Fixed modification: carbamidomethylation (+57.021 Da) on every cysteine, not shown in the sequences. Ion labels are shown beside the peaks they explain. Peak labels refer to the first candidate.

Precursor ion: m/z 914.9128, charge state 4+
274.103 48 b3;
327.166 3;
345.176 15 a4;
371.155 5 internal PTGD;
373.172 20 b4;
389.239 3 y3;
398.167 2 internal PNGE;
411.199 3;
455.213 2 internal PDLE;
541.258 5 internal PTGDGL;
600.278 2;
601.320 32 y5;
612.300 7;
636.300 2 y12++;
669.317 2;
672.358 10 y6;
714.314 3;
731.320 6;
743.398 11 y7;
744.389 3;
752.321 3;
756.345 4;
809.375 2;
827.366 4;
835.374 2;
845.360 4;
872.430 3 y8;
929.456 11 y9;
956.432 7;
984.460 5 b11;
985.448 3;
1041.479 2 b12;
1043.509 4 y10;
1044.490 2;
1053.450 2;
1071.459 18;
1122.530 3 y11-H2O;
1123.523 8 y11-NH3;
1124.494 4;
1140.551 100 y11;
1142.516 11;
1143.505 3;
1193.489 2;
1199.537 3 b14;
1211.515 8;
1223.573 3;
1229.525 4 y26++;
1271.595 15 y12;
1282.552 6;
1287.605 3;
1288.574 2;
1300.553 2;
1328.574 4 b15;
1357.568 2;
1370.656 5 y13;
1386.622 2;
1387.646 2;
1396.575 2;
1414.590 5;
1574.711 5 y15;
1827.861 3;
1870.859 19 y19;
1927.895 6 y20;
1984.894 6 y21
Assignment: SDAVPTGDGLAGSAEDASAGGPAGAGM[+15.9949]VMPNGEAAPDLEK (confident, 99%)
Modifications: oxidation on M27; Protein match: Uncharacterized protein (SMACR_08579, A0A8S8ZXX0); Protein positions: 152-191; Observed mass: 3655.622 Da; Order not fixed by the main ion series: S1-A3, P5-A11, S13-A14, D16-A19, P22-A25, G26-M27, P36-D37, L38-K40

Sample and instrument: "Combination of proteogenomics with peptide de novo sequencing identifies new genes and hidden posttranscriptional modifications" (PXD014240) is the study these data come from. Origin (species): Sordaria macrospora. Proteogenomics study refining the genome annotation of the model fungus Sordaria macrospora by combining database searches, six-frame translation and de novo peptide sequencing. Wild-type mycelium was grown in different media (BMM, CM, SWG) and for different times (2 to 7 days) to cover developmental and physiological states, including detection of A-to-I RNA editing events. Experimental condition: strain: R19027 (wild type); genotype: wild type; genome: PRJNA391581; material: mycelium; time: 7 days; medium: BMM liquid medium; method: trypsin digestion, pH 8. The sample was digested using trypsin.